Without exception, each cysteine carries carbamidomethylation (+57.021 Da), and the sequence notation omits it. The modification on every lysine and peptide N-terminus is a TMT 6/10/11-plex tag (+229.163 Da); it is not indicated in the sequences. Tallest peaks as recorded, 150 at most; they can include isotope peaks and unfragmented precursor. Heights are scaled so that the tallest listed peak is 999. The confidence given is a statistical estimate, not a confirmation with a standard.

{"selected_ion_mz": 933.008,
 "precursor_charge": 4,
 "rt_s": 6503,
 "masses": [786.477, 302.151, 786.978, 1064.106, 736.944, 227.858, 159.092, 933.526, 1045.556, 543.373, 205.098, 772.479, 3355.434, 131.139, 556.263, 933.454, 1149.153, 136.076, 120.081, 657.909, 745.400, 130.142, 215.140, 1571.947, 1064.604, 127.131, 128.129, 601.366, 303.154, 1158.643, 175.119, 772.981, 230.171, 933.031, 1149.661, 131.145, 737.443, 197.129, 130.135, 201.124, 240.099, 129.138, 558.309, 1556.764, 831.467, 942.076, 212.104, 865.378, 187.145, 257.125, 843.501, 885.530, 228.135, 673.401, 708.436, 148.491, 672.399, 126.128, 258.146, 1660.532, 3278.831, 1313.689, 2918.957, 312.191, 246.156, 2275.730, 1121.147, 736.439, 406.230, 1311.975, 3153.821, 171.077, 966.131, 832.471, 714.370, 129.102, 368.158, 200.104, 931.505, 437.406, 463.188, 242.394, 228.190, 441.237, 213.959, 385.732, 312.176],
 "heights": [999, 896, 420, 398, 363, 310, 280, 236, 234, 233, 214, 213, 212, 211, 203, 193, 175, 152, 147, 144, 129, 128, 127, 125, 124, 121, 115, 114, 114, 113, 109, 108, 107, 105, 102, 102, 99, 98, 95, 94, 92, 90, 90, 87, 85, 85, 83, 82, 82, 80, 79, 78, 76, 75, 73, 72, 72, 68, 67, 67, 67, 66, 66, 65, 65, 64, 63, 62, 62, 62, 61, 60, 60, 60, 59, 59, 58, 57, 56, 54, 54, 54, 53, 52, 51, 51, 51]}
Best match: EAVTDKVLTGVPTLEDLGVTLTTMEQQVPW (prob. 90%)
Mods: only the fixed ones; Formula: C161[13C]8H276N36[15N]2O53S; Matched intensity: 60%; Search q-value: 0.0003; Order taken from the database: E1-D5, K6-V7, P12-T13, E15-D16, L17-G18, V19-V28
Fragment matches: 205.098: y1, 302.151: y2, 745.400: b5, 601.366: b7++, 657.909: b8++, 708.436: b9++, 736.944: b10++, 1571.947: b11, 786.477: b11++, 885.530: b13++, 942.076: b14++, 1064.106: b16++, 1149.153: b18++, 187.145: LT-CO internal, 197.129: VP internal, 201.124: VT internal, 215.140: LT internal, 228.135: QV internal, 257.125: QQ internal, 258.146: TGV internal, 312.191: PTL internal, 441.237: PTLE internal, 463.188: TTME internal, 556.263: PTLED internal, 159.092: imm(W), 230.171: intact tag, 126.128: reporter, 127.131: reporter, 128.129: reporter, 129.138: reporter, 130.135: reporter, 130.142: reporter, 131.139: reporter, 131.145: reporter, 303.154: y2 iso1, 737.443: b10++ iso1, 786.978: b11++ iso1, 1064.604: b16++ iso1, 1149.661: b18++ iso1

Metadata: The sample under study is from Drosophila melanogaster. Sample conditions: extract: iPOND streptavidin pull-down of EdU-labelled nascent chromatin; multiplexed conditions: EdU pulse and thymidine chase replicates. Proteolytic enzyme: trypsin. Spectra were acquired by HCD fragmentation.